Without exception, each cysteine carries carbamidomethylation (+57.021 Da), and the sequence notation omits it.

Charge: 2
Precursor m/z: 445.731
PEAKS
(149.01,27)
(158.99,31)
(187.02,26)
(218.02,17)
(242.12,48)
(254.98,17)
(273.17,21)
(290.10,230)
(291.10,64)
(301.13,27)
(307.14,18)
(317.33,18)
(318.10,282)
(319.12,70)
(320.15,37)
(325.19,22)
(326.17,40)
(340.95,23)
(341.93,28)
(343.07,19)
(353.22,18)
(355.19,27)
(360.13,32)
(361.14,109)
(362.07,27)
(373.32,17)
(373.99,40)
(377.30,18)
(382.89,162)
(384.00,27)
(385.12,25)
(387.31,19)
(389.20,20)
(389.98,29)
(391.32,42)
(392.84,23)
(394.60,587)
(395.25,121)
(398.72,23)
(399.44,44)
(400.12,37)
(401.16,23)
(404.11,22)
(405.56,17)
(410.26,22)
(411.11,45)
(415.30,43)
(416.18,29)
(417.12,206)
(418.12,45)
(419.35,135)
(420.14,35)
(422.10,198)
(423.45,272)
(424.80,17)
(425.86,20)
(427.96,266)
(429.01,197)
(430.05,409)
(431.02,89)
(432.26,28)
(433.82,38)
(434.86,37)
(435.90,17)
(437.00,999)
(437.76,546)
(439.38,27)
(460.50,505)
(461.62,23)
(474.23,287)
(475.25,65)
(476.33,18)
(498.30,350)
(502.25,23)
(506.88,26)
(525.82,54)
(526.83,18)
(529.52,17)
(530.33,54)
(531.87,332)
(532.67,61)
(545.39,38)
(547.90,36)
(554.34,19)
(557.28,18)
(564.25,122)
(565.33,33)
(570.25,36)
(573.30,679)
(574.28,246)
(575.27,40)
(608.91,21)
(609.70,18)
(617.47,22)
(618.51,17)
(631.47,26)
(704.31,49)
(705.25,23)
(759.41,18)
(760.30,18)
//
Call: WMVIADR
Reliability: good
PTMs: none; Molecular formula: C40H63N11O10S; Explained intensity: 34%; Protein: Myb-like domain-containing protein (CHLRE_03g144907v5, A0A2K3DV79); Residues the ladder does not order: A5-R7
Peak labels:
parent-H2O++: 437.00
y5: 573.30
y4: 474.23
b2: 318.10
y5 iso1: 574.28
y2 or a2: 290.10
b3: 417.12
y3: 361.14
y4 iso1: 475.25
b4: 530.33
y6: 704.31
b3 iso1: 418.12
y3 iso1: 362.07
y6 iso1: 705.25

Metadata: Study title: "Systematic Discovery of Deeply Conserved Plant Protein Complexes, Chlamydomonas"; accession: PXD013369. The sample was obtained from Chlamydomonas reinhardtii. The sample: run type: fraction series; strain: UTEX 2337 (cell wall-less); material: whole cells; extract: nuclear extract (CelLytic PN kit); method: size exclusion fractionation (BioSep-SEC-s4000), Orbitrap Fusion; fraction: 14. The enzyme used for digestion was trypsin. Fragment masses are of low resolution, good to about 0.5 m/z.